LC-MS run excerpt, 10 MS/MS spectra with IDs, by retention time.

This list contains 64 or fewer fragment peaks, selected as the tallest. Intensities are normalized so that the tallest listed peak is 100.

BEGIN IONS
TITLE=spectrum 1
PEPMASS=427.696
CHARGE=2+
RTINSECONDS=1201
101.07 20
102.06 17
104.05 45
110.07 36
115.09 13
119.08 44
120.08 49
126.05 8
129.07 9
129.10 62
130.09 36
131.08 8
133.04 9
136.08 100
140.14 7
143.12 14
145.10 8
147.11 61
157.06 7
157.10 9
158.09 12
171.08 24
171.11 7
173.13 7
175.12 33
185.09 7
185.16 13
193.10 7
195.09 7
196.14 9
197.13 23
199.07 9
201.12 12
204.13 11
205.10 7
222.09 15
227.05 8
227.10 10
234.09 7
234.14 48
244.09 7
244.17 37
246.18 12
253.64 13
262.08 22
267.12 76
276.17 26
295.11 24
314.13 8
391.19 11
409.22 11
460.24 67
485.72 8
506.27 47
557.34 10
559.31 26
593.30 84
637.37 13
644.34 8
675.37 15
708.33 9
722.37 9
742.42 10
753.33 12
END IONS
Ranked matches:
  TC[+57.0215]SPFSR: 95%
Fragment annotation: 120.08 (imm(F)), 133.04 (imm(C(cam))), 158.09 (y(1)-NH3), 175.12 (y(1)), 234.09 (a(2)), 253.64 (y(4)(2+)), 262.08 (b(2)), 409.22 (y(3)), 506.27 (y(4)), 593.30 (y(5)), 753.33 (y(6))

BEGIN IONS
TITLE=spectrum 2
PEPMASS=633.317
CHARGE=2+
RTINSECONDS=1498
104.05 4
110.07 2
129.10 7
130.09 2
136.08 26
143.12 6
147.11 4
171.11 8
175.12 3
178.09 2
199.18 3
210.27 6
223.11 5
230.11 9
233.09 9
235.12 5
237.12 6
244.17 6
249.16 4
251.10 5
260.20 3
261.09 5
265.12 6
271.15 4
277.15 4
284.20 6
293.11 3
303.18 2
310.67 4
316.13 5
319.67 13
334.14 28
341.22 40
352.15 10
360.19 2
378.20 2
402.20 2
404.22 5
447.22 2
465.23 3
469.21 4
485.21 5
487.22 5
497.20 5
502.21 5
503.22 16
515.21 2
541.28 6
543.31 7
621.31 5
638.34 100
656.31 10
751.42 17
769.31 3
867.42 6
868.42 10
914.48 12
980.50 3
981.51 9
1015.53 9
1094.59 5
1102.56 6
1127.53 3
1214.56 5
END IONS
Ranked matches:
  YSTYLPHTAGR: 99%
Fragment annotation: 110.07 (imm(H)), 136.08 (imm(Y)), 175.12 (y(1)), 223.11 (a(2)), 230.11 (internal TAG), 233.09 (b(2)-H2O), 235.12 (internal PH), 237.12 (internal TY-CO), 249.16 (internal YL-CO), 251.10 (b(2)), 265.12 (internal TY), 271.15 (y(5)(2+)), 277.15 (internal YL), 303.18 (y(3)), 310.67 (y(6)-H2O(2+)), 319.67 (y(6)(2+)), 334.14 (b(3)-H2O), 352.15 (b(3)), 360.19 (internal TYL-H2O), 378.20 (internal TYL), 404.22 (y(4)), 465.23 (internal STYL), 487.22 (a(4)), 497.20 (b(4)-H2O), 515.21 (b(4)), 541.28 (y(5)), 621.31 (y(6)-NH3), 638.34 (y(6)), 751.42 (y(7)), 914.48 (y(8)), 1015.53 (y(9)), 1102.56 (y(10))

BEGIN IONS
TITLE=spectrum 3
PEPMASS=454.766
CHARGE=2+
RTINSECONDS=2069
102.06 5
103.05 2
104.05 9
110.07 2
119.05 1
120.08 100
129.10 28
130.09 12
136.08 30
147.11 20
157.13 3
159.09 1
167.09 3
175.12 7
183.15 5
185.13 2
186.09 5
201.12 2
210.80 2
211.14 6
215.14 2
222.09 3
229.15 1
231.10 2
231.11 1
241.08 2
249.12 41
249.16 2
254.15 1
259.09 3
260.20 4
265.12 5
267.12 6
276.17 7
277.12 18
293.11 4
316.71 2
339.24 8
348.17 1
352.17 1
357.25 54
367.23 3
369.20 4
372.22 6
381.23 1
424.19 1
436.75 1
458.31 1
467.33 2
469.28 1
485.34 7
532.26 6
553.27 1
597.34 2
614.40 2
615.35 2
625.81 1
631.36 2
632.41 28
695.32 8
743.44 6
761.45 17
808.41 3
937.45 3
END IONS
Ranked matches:
  FEFKPLK: 99%
Fragment annotation: 102.06 (imm(E)), 120.08 (imm(F)), 129.10 (y(1)-H2O), 130.09 (y(1)-NH3), 147.11 (y(1)), 183.15 (internal PL-CO), 211.14 (internal PL), 249.12 (a(2)), 260.20 (y(2)), 276.17 (internal FK), 277.12 (b(2)), 316.71 (y(5)(2+)), 339.24 (y(3)-H2O), 357.25 (y(3)), 372.22 (y(6)-H2O(2+)), 381.23 (y(6)(2+)), 424.19 (b(3)), 467.33 (y(4)-H2O), 485.34 (y(4)), 632.41 (y(5)), 743.44 (y(6)-H2O), 761.45 (y(6))

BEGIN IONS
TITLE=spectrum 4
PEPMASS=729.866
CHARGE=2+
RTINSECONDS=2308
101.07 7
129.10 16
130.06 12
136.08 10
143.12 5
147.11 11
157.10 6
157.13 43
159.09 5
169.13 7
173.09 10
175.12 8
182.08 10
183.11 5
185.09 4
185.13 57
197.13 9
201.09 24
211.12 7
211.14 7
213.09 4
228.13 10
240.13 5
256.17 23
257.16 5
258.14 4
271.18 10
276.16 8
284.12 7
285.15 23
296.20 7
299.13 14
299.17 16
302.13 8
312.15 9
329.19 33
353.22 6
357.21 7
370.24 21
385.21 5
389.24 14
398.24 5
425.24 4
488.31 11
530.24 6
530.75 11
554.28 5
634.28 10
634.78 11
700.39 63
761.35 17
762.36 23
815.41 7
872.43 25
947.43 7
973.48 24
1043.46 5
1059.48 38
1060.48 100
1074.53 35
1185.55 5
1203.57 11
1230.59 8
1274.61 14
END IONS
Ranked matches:
  ALAETTGDPDVLEK: 90%
Fragment annotation: 129.10 (y(1)-H2O), 147.11 (y(1)), 157.13 (a(2)), 185.13 (b(2)), 256.17 (b(3)), 258.14 (y(2)-H2O), 276.16 (y(2)), 284.12 (internal AET-H2O), 302.13 (internal AET), 312.15 (internal PDV), 357.21 (a(4)), 385.21 (b(4)), 389.24 (y(3)), 425.24 (internal PDVL), 488.31 (y(4)), 554.28 (internal PDVLE), 700.39 (y(6)), 815.41 (y(7)), 872.43 (y(8)), 973.48 (y(9)), 1074.53 (y(10)), 1185.55 (y(11)-H2O), 1203.57 (y(11)), 1274.61 (y(12))

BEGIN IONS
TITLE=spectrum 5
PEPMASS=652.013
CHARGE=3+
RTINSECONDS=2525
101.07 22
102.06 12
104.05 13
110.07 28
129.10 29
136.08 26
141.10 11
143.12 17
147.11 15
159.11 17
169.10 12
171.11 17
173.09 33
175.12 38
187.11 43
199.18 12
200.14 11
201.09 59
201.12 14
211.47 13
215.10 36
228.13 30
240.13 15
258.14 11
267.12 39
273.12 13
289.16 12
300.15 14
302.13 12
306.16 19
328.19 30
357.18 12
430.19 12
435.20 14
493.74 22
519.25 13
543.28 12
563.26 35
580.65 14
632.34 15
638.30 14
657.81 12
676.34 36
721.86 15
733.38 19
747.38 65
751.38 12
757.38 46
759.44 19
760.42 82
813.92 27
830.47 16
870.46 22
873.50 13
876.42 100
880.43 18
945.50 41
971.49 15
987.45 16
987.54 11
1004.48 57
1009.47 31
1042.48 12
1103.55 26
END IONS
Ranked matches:
  DVIIAKDEVTHTLTENR: 99%
Fragment annotation: 102.06 (imm(E)), 110.07 (imm(H)), 175.12 (y(1)), 187.11 (a(2)), 215.10 (b(2)), 289.16 (y(2)), 328.19 (b(3)), 519.25 (y(4)), 580.65 (y(15)(3+)), 632.34 (y(5)), 657.81 (y(11)(2+)), 721.86 (y(12)(2+)), 733.38 (y(6)), 757.38 (y(13)(2+)), 813.92 (y(14)(2+)), 971.49 (y(8))

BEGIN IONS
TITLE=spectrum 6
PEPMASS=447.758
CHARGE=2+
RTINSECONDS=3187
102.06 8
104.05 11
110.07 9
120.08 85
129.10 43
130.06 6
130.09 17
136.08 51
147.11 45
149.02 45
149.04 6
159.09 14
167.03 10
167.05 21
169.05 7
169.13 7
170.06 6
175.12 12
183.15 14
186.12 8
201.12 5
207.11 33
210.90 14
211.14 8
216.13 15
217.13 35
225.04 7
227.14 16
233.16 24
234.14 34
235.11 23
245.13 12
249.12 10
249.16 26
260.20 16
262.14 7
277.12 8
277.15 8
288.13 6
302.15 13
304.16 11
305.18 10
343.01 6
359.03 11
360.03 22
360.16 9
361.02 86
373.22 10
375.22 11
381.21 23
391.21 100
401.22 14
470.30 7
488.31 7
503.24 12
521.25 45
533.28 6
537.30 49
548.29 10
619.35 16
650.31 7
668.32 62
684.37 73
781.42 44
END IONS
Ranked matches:
  IPFGVFSK: 99%
Fragment annotation: 120.08 (imm(F)), 129.10 (y(1)-H2O), 130.09 (y(1)-NH3), 147.11 (y(1)), 183.15 (a(2)), 211.14 (b(2)), 216.13 (y(2)-H2O), 234.14 (y(2)), 302.15 (internal PFG), 304.16 (internal FGV), 381.21 (y(3)), 391.21 (y(7)(2+)), 401.22 (internal PFGV), 537.30 (y(5)), 548.29 (internal PFGVF), 684.37 (y(6)), 781.42 (y(7))

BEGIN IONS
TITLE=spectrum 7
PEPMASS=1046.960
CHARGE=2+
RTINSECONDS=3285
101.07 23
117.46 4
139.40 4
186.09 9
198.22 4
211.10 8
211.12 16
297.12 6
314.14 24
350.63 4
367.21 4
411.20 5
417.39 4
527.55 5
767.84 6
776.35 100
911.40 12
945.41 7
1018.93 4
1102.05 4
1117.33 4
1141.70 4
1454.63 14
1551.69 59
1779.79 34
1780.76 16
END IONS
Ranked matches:
  NAQPMPPMTVDDC[+57.0215]YQIGR: 90%
Fragment annotation: 101.07 (imm(Q)), 186.09 (b(2)), 297.12 (b(3)-NH3), 314.14 (b(3)), 411.20 (b(4)), 776.35 (y(13)(2+)), 911.40 (y(7)), 945.41 (y(16)-H2O(2+)), 1454.63 (y(12)), 1551.69 (y(13)), 1779.79 (y(15))

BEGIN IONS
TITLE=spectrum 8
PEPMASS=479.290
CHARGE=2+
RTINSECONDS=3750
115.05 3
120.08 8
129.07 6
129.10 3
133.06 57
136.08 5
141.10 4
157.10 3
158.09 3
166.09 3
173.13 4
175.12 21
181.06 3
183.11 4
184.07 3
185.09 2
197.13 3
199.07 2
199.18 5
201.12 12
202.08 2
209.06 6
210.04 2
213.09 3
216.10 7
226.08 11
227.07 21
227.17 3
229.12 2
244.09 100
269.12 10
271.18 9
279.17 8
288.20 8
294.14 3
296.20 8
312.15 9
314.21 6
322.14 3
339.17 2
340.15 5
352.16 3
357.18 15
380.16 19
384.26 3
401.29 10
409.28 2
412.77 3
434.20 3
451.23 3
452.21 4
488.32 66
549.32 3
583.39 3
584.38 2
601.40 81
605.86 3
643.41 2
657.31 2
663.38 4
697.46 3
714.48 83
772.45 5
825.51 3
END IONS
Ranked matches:
  DQLLSILR: 99%
Fragment annotation: 158.09 (y(1)-NH3), 173.13 (internal LS-CO), 175.12 (y(1)), 183.11 (internal LS-H2O), 199.18 (internal LL-CO), 201.12 (internal LS), 216.10 (a(2)), 226.08 (b(2)-H2O), 227.07 (b(2)-NH3), 227.17 (internal LL), 244.09 (b(2)), 271.18 (y(2)-NH3), 288.20 (y(2)), 296.20 (internal LLS-H2O), 314.21 (internal LLS), 339.17 (b(3)-H2O), 340.15 (b(3)-NH3), 357.18 (b(3)), 384.26 (y(3)-NH3), 401.29 (y(3)), 412.77 (y(7)-H2O(2+)), 488.32 (y(4)), 583.39 (y(5)-H2O), 584.38 (y(5)-NH3), 601.40 (y(5)), 697.46 (y(6)-NH3), 714.48 (y(6)), 825.51 (y(7)-NH3)

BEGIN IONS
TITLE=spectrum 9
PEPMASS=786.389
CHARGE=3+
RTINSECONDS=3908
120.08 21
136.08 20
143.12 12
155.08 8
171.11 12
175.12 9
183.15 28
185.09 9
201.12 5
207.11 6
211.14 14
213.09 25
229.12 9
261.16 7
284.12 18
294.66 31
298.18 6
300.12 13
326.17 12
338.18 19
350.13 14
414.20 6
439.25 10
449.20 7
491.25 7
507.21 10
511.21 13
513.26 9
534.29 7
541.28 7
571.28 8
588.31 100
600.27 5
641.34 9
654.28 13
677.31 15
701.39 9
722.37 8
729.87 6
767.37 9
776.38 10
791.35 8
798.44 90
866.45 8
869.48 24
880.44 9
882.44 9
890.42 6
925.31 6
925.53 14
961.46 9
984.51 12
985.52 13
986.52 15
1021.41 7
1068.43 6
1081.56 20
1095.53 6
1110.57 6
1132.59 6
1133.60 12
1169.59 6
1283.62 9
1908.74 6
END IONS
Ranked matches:
  VAYDLDVNAIDSPDAPIPTNTR: 99%
Fragment annotation: 136.08 (imm(Y)), 143.12 (a(2)), 171.11 (b(2)), 175.12 (y(1)), 183.15 (internal PI-CO), 185.09 (internal SP), 201.12 (internal DL-CO), 211.14 (internal PI), 213.09 (internal PD), 229.12 (internal DL), 284.12 (internal PDA), 294.66 (y(5)(2+)), 300.12 (internal DSP), 350.13 (internal AYD), 414.20 (internal NAID), 449.20 (b(4)), 491.25 (y(4)), 507.21 (internal YDLD), 541.28 (y(10)(2+)), 571.28 (y(5)-NH3), 588.31 (y(5)), 677.31 (b(6)), 701.39 (y(6)), 776.38 (b(7)), 798.44 (y(7)), 869.48 (y(8)), 890.42 (b(8)), 961.46 (b(9)), 984.51 (y(9)), 1081.56 (y(10)), 1283.62 (y(12))

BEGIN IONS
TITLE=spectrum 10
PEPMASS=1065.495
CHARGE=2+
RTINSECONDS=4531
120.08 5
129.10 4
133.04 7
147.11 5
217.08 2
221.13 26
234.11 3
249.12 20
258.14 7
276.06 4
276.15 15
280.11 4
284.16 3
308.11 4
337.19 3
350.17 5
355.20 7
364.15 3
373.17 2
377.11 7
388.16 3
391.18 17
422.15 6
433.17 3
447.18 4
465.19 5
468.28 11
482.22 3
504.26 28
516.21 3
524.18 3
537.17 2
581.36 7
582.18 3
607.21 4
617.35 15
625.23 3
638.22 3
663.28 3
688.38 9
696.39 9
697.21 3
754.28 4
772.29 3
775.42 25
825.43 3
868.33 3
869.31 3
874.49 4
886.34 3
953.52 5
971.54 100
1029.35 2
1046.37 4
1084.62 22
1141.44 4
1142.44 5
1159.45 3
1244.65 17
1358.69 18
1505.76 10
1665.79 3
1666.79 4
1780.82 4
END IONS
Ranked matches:
  TFTDC[+57.0215]FNC[+57.0215]LPVSAILDEK: 99%
Fragment annotation: 120.08 (imm(F)), 129.10 (y(1)-H2O), 133.04 (imm(C(cam))), 147.11 (y(1)), 217.08 (internal TD), 221.13 (a(2)), 249.12 (b(2)), 258.14 (y(2)-H2O), 276.06 (internal DC[+57.0215]), 276.15 (y(2)), 280.11 (internal C[+57.0215]F-CO), 284.16 (internal PVS), 308.11 (internal C[+57.0215]F), 350.17 (b(3)), 355.20 (internal PVSA), 364.15 (internal FTD), 373.17 (y(3)-H2O), 377.11 (internal TDC[+57.0215]), 388.16 (internal NC[+57.0215]L), 391.18 (y(3)), 422.15 (internal C[+57.0215]FN), 447.18 (b(4)-H2O), 465.19 (b(4)), 468.28 (internal PVSAI), 504.26 (y(4)), 524.18 (internal FTDC[+57.0215]), 537.17 (internal DC[+57.0215]FN), 581.36 (internal PVSAIL), 582.18 (internal C[+57.0215]FNC[+57.0215]), 607.21 (b(5)-H2O), 617.35 (y(5)), 625.23 (b(5)), 688.38 (y(6)), 754.28 (b(6)-H2O), 772.29 (b(6)), 775.42 (y(7)), 868.33 (b(7)-H2O), 869.31 (b(7)-NH3), 874.49 (y(8)), 886.34 (b(7)), 953.52 (y(9)-H2O), 971.54 (y(9)), 1046.37 (b(8)), 1084.62 (y(10)), 1141.44 (b(9)-H2O), 1142.44 (b(9)-H2O+i), 1159.45 (b(9)), 1244.65 (y(11)), 1358.69 (y(12)), 1505.76 (y(13)), 1665.79 (y(14)), 1666.79 (y(14)+i), 1780.82 (y(15))

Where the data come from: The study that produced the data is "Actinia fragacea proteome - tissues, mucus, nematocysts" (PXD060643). Source organism: Actinia fragacea. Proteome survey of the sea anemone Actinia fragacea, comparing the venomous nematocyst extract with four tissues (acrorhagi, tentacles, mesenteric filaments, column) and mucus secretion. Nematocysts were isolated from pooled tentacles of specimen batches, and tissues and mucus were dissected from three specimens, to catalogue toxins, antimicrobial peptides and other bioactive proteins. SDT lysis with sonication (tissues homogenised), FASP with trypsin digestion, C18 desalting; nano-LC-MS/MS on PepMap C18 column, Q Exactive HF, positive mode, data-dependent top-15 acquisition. Sample details: material: nematocysts; extract: SDT buffer protein extract, trypsin digest. Digested with trypsin. For these measurements the instrument was Q Exactive HF.